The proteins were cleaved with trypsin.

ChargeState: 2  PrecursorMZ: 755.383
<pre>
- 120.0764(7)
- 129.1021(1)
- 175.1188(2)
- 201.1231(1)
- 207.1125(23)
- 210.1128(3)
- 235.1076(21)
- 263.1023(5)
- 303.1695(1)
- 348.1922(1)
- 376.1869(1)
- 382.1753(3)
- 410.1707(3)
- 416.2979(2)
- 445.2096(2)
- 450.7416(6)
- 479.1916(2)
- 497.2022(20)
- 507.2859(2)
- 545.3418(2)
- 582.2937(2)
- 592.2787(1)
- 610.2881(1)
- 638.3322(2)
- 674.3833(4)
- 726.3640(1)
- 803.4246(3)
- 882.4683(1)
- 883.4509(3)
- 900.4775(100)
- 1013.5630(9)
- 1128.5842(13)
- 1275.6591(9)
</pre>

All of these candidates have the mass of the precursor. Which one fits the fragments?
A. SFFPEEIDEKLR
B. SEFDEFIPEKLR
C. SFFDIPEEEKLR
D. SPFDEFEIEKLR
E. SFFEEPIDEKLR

Answer: C
Matched fragment ions of the b and y series: 8 for A, 3 for B, 16 for C, 3 for D and 8 for E.

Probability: 0.99
Labelled peaks:
y7	900.4775
a2	207.1125
b2	235.1076
b4	497.2022
y9	1128.5842
y8	1013.5630
y10	1275.6591
y7++	450.7416
internal FD	263.1023
y5	674.3833
b3	382.1753
y6	803.4246
y7-NH3	883.4509
internal FFD	410.1707
y1	175.1188
y8++	507.2859
y4	545.3418
y10++	638.3322
a5	582.2937
y3	416.2979
b4-H2O	479.1916
b5	610.2881
b5-H2O	592.2787
internal FDI	376.1869
internal PEEEKL	726.3640
y7-H2O	882.4683